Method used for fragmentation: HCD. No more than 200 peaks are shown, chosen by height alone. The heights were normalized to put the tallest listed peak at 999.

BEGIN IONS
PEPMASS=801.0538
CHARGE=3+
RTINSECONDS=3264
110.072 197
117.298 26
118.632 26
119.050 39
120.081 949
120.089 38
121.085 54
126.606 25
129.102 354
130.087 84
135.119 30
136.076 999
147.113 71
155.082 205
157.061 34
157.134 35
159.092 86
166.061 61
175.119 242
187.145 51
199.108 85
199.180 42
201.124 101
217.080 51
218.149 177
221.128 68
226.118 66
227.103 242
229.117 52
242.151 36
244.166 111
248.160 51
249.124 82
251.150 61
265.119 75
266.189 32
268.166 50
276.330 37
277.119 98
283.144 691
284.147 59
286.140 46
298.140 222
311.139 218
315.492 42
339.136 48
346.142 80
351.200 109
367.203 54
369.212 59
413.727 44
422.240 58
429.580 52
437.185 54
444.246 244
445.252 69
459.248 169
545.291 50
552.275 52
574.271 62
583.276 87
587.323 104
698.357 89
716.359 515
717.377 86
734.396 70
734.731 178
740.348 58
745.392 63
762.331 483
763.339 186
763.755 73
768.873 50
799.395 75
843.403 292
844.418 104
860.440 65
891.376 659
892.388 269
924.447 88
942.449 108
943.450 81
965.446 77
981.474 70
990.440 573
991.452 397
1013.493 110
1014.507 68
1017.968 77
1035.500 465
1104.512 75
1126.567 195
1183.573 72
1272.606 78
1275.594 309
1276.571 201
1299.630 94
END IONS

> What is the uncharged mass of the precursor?
Result 2400.140 Da; calc: (m/z − 1.00728) × 3.

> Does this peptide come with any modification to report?
Yes, the peptide carries deamidation on N13.

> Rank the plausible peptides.
1. PGLTAFEPEALGN[Deamidated]LVEGMDFHR [0.99]

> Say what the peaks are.
y1 at 175.119 | y3 at 459.248 | y4 at 574.271 | y6 at 762.331 | y7 at 891.376 | y8 at 990.440 | y9^2 at 552.275 | y11 at 1275.594 | y15^2 at 843.403 | y17^2 at 981.474 | b2 at 155.082 | b3 at 268.166 | b4 at 369.212 | b6 at 587.323 | b7 at 716.359 | b9 at 942.449 | b10 at 1013.493 | b11 at 1126.567 | y7-18^2 at 437.185 | b4-18 at 351.200 | b5-18 at 422.240 | b7-18 at 698.357 | b9-18 at 924.447 | int(EP-28) at 199.108 | int(N[Deamidated]L-28) at 201.124 | int(EP) at 227.103 | int(N[Deamidated]L) at 229.117 | int(ALG) at 242.151 | int(FE-28) at 249.124 | int(FE) at 277.119 | int(LGN[Deamidated]) at 286.140 | int(PEA) at 298.140 | int(PEALGN[Deamidated]) at 583.276 | immonium H at 110.072 | immonium F at 120.081 | immonium F+i at 121.085 | y6+i at 763.339 | y7+i at 892.388 | b9+i at 943.450 | y8+i at 991.452

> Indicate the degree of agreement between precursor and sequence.
Error in ppm: -1.0 (calculated m/z 801.0546).